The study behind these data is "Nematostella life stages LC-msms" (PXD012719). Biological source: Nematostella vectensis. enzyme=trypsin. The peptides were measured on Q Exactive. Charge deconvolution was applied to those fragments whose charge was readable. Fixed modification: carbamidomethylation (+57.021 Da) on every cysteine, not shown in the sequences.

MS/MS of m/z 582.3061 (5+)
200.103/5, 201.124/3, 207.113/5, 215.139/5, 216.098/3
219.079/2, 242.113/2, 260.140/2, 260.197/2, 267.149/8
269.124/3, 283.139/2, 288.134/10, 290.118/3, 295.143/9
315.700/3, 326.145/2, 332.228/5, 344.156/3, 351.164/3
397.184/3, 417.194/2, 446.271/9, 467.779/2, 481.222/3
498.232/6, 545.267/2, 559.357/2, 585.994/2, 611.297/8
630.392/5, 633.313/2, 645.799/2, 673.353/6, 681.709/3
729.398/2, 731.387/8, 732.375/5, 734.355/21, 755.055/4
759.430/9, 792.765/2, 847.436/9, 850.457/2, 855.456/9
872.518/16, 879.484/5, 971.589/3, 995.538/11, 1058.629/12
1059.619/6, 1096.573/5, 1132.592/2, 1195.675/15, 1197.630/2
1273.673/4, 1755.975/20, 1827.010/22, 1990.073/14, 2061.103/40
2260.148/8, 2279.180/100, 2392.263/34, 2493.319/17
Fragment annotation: 332.23 is y3; 446.27 is y4; 559.36 is y5; 630.39 is y6; 315.70 is y6 2+; 759.43 is y7; 872.52 is y8; 971.59 is y9; 1058.63 is y10; 1195.68 is y11; 1755.98 is y16; 585.99 is y16 3+; 1827.01 is y17; 1990.07 is y18; 995.54 is y18 2+; 2061.10 is y19; 1096.57 is y20 2+; 731.39 is y20 3+; 2279.18 is y21; 2392.26 is y22; 2493.32 is y23; 855.46 is y24 3+; 200.10 is b3; 344.16 is b5; 1273.67 is y24-H2O 2+; 326.15 is b5-H2O; 397.18 is b6-H2O; 498.23 is b7-H2O; 201.12 is internal LS; 215.14 is internal TL; 216.10 is internal AGS; 219.08 is internal SM; 290.12 is internal SMA
Proposed peptide: AGAGSATLSMAYAGKEFVHSVIEALNGKK (firm)
Modifications: none
Molecular formula: C128H207N35O40S
Calculated mass: 2906.4960 Da
Explained intensity: 73%
Backbone bonds with an ion: 19 of 28
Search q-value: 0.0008
Neutral mass: 2906.494 Da
Residues the ladder does not order: A1-A3, G4-S5, G14-V18, G27-K29